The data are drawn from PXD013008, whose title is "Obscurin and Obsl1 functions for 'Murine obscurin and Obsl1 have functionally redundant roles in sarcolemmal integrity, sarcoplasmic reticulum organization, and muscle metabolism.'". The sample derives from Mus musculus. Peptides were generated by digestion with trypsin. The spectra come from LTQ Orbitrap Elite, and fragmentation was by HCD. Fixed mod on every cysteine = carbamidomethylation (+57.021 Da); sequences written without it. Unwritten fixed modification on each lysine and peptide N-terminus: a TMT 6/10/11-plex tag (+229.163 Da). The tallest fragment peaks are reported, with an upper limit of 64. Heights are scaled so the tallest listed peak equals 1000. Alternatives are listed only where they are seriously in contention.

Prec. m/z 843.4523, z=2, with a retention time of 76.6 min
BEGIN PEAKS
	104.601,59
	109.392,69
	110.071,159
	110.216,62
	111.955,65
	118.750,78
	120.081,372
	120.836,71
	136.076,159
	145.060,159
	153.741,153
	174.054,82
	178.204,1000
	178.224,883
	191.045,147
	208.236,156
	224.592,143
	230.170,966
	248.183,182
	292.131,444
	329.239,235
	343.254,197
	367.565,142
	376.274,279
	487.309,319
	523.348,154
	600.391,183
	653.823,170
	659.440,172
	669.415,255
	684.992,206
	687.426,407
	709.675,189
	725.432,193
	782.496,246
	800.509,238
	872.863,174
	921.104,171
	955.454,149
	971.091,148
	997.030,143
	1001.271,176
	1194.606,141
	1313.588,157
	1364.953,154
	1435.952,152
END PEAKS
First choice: LGSLSLRWHDIC
Estimated confidence: 0.98
Elemental formula: C72[13C]4H121N20[15N]O20S; Matched intensity: 32%; Bonds covered: 6 of 11; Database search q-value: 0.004; Protein: Dystrophin (Dmd, P11531); Taxon: Mus musculus
Peak identities:
292.131	y(2)
343.254	b(1)
487.309	b(3)
600.391	b(4)
687.426	b(5)
800.509	b(6)
669.415	b(5)-H2O
782.496	b(6)-H2O
110.071	H immonium
230.170	cleaved tag